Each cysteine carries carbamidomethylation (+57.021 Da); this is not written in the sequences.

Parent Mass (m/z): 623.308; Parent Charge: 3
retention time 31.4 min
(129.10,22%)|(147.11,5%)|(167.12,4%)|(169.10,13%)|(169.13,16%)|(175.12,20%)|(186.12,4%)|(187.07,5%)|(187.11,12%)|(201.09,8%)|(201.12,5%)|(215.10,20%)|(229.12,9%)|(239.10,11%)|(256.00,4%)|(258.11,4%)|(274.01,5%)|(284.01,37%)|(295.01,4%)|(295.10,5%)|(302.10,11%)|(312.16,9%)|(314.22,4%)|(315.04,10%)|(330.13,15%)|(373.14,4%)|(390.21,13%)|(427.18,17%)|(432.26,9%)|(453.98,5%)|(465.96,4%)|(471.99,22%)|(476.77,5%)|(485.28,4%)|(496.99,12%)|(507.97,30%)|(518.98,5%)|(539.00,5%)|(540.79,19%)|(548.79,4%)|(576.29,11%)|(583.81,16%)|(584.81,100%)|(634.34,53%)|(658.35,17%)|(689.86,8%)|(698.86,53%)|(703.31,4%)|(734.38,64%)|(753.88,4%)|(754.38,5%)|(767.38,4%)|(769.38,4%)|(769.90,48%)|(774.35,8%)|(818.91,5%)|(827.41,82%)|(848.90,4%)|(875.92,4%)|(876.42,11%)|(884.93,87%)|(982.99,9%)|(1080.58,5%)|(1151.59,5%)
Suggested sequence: VDDAAEVPQREPEKER (confidence 99%)
Mods: none
Monoisotopic mass: 1866.9072 Da
Precursor neutral mass: 1866.902 Da
Order not fixed by the main ion series: P8-E11, P12-E13, K14-E15
Matched peaks:
175.12  y1
187.07  DA internal
187.11  a2
201.09  AE internal
201.12  EV-CO internal
215.10  b2
229.12  EV internal
258.11  DAA internal
302.10  DDA internal
330.13  b3
373.14  DDAA internal
432.26  y3
576.29  y9-NH3++
584.81  y9++
634.34  y10++
658.35  y5
689.86  y11-H2O++
698.86  y11++
734.38  y12++
769.38  y6-H2O
769.90  y13++
827.41  y14++
875.92  y15-H2O++
876.42  y15-NH3++
884.93  y15++
1151.59  y9-NH3

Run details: The sample analysed here came from Homo sapiens. Fragmentation was done with HCD.